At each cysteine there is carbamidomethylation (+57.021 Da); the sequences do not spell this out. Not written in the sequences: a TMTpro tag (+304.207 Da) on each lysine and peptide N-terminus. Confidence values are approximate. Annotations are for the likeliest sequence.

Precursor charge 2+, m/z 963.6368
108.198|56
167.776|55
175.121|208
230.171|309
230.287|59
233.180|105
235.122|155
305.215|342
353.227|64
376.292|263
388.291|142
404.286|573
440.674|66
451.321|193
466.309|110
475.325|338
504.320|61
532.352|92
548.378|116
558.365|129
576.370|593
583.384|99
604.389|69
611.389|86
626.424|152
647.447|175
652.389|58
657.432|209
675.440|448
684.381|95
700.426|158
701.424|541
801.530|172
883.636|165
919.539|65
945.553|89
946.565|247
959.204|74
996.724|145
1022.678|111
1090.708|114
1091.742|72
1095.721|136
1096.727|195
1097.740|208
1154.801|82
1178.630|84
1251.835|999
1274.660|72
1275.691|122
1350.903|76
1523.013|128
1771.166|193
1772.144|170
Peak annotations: tag ion 305.22; a1 376.29; b1 404.29; y1 451.32; b2 475.33; a3 548.38; b3-H2O 558.37; b3 576.37; y6^2 626.42; a4 647.45; b4-H2O 657.43; b4 675.44; y2 883.64; y3 996.72; y5 1154.80; y6 1251.84; y7 1350.90; y9 1523.01
Sequence: VATVPGTLKK
Match confidence: almost certain, 99%
Modified residues: only the fixed ones | Elemental formula: C70[13C]21H159N15[15N]6O22 | Error: +4.9 ppm | Cleavages seen: 8 of 9 | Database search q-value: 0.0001 | Protein match: Large ribosomal subunit protein uL30 (Rpl7, P14148) | Position in protein: 11-20 | Taxon: Mus musculus | Measured neutral mass: 1925.259 Da

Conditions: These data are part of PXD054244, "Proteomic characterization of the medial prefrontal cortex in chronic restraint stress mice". Species sampled: Mus musculus. Medial prefrontal cortex lysed in SDS buffer with protease inhibitors, reduced with DTT, alkylated with iodoacetamide, acetone precipitated, digested, TMT labelled; LC-MS/MS on Orbitrap Fusion Lumos. Recorded for this sample: material: medial prefrontal cortex. Proteins were subjected to digestion with trypsin. The mass spectrometer was Orbitrap Fusion Lumos.